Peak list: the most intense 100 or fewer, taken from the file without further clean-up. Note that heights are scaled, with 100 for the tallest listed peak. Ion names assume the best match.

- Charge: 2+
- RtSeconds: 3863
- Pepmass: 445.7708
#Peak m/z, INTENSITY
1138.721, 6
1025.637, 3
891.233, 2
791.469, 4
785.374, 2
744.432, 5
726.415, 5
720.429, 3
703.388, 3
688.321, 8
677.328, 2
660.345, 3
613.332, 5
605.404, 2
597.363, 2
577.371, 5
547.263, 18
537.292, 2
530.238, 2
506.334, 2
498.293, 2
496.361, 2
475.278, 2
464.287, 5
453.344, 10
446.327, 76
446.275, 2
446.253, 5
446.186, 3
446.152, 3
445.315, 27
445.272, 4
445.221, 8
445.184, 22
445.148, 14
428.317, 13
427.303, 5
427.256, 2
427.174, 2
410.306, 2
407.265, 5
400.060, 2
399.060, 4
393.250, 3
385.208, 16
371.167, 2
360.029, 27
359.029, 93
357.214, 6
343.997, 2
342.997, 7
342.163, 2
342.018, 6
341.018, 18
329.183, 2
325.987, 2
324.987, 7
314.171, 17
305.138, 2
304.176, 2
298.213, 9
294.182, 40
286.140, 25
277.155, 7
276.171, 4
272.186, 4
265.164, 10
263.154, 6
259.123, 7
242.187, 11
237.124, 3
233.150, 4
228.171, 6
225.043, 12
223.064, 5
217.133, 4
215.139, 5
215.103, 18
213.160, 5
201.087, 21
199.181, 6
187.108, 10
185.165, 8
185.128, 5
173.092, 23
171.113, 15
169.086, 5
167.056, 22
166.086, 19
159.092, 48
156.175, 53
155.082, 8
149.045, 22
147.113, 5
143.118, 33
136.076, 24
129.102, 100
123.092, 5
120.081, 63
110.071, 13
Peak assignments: {"147.113": "y1 +K", "294.182": "y2 +F", "393.250": "y3 +V", "464.287": "y4 +A", "577.371": "y5 +I", "201.087": "b2 +AE", "314.171": "b3 +L", "427.256": "b4 +I", "498.293": "b5 +A", "597.363": "b6 +V", "744.432": "b7 +F", "129.102": "y1-18", "276.171": "y2-18", "277.155": "y2-17", "446.275": "y4-18", "726.415": "b7-18", "173.092": "a2", "298.213": "internal-LIA", "120.081": "imm(F)"}
Peptide: AELIAVFK
Match confidence: 0.55
Other candidates: AEILAVKF, probability 0.45
Measured neutral mass: 889.527 Da

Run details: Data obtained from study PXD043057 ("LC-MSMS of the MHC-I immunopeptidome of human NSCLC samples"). Sample origin: Homo sapiens. Protease treatment was omitted before the peptides were measured. MS instrument: orbitrap.